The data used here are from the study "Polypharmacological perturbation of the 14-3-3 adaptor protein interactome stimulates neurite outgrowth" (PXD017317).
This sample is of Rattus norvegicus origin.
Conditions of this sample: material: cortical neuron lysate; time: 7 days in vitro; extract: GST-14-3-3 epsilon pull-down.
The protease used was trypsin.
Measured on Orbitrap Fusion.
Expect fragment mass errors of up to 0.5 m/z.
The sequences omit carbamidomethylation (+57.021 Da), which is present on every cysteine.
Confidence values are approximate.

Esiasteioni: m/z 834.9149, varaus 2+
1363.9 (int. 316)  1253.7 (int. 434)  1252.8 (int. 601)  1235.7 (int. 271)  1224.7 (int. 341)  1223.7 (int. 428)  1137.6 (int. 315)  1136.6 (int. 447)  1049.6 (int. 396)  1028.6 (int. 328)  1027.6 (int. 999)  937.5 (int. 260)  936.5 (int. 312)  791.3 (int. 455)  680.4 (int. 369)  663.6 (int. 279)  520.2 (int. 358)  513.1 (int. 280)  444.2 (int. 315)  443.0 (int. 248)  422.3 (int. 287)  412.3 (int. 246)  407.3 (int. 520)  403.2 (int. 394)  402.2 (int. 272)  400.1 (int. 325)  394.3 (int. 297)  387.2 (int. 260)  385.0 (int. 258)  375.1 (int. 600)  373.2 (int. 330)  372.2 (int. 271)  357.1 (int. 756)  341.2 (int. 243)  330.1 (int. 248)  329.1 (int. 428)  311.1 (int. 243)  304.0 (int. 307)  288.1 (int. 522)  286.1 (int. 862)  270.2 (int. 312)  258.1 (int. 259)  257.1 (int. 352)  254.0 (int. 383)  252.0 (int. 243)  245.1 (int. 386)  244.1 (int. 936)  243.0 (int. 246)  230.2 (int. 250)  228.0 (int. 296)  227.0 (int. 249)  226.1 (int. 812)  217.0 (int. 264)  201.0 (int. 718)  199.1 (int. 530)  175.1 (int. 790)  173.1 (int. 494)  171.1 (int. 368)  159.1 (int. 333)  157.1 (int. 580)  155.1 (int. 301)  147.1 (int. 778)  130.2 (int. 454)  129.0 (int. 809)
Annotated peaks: y3+ = 407.3, y4+ = 520.2, y5+ = 680.4, y7+ = 936.5, y8+ = 1049.6, y9+ = 1136.6, y10+ = 1223.7, b2+ = 175.1, b3+ = 304.0, b4+ = 375.1, y1-H2O+ = 129.0, b2-H2O+ = 157.1, b3-H2O+ = 286.1, b4-H2O+ = 357.1, y1+ or a2+ = 147.1, y9+ iso1 = 1137.6, y10+ iso1 = 1224.7
Assignment: SSEAASSIQQCLFLK
Conf.: very high
Molecular formula: C71H117N19O25S
Calculated mass: 1667.8189 Da
Bonds covered: 10 of 14
Protein: E3 ubiquitin-protein ligase TRIM32 (Trim32, Q66H79)
Position in protein: 347-361
Taxon: Rattus norvegicus
Precursor neutral mass: 1667.815 Da
Order taken from the database: F13-K15